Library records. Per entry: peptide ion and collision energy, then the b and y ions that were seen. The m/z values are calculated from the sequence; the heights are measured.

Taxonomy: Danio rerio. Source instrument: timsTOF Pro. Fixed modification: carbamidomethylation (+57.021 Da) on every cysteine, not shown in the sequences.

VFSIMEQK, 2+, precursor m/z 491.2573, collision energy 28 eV
247.144 | 335 = b2
275.171 | 53 = y2
334.176 | 409 = b3
404.214 | 244 = y3
535.254 | 999 = y4
648.339 | 276 = y5
735.371 | 845 = y6
882.439 | 319 = y7

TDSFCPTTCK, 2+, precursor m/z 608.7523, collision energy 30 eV
217.082 | 83 = b2
304.114 | 202 = b3
307.143 | 90 = y2
408.191 | 101 = y3
451.182 | 150 = b4
509.239 | 135 = y4
606.292 | 999 = y5
611.213 | 76 = b5
766.322 | 220 = y6
809.313 | 63 = b7
913.391 | 79 = y7
1000.423 | 92 = y8
1115.450 | 67 = y9

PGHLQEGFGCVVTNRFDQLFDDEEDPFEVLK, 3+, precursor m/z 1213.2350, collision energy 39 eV
405.224 | 768 = b4
533.283 | 346 = b5
662.326 | 243 = b6
732.429 | 717 = y6
826.902 | 474 = b15++
957.949 | 577 = b17++
1105.541 | 320 = y9
1209.568 | 999 = b21++

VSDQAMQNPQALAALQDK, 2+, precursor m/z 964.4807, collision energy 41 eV
262.140 | 460 = y2
302.135 | 135 = b3
390.198 | 359 = y3
430.193 | 370 = b4
501.230 | 382 = b5
503.282 | 202 = y4
574.320 | 281 = y5
632.271 | 629 = b6
645.357 | 999 = y6
758.441 | 247 = y7
760.329 | 415 = b7
829.478 | 135 = y8
874.372 | 314 = b8
1054.589 | 382 = y10
1168.632 | 270 = y11
1170.521 | 281 = b11
1283.605 | 270 = b12
1427.731 | 146 = y13

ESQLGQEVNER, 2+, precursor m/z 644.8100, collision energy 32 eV
217.082 | 7 = b2
304.162 | 38 = y2
345.140 | 130 = b3
418.204 | 140 = y3
458.225 | 69 = b4
515.246 | 24 = b5
517.273 | 99 = y4
643.305 | 32 = b6
646.315 | 222 = y5
772.347 | 35 = b7
774.374 | 167 = y6
831.396 | 999 = y7
871.416 | 11 = b8
944.480 | 267 = y8
985.458 | 8 = b9
1072.538 | 20 = y9
1114.501 | 2 = b10
1159.570 | 6 = y10

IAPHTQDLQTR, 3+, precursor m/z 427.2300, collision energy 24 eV
259.158 | 26 = y4++
276.167 | 66 = y2
380.701 | 37 = y6++
382.190 | 34 = b7++
404.225 | 245 = y3
419.240 | 69 = b4
431.225 | 39 = y7++
438.732 | 19 = b8++
499.754 | 999 = y8++
517.309 | 400 = y4
520.288 | 23 = b5
548.281 | 733 = y9++
553.285 | 20 = b10++
583.799 | 395 = y10++
632.336 | 211 = y5
648.346 | 10 = b6
760.395 | 422 = y6
763.373 | 61 = b7
861.442 | 489 = y7
876.457 | 32 = b8
998.501 | 192 = y8
1095.554 | 39 = y9

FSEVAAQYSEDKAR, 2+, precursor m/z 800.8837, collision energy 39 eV
235.108 | 43 = b2
246.156 | 223 = y2
364.150 | 809 = b3
374.251 | 464 = y3
463.219 | 650 = b4
489.278 | 158 = y4
534.256 | 464 = b5
605.293 | 169 = b6
618.321 | 162 = y5
705.353 | 999 = y6
733.352 | 216 = b7
868.416 | 510 = y7
896.415 | 72 = b8
996.474 | 187 = y8
1067.512 | 334 = y9
1138.549 | 392 = y10
1227.516 | 137 = b11
1237.617 | 93 = y11
1355.611 | 83 = b12
1366.660 | 180 = y12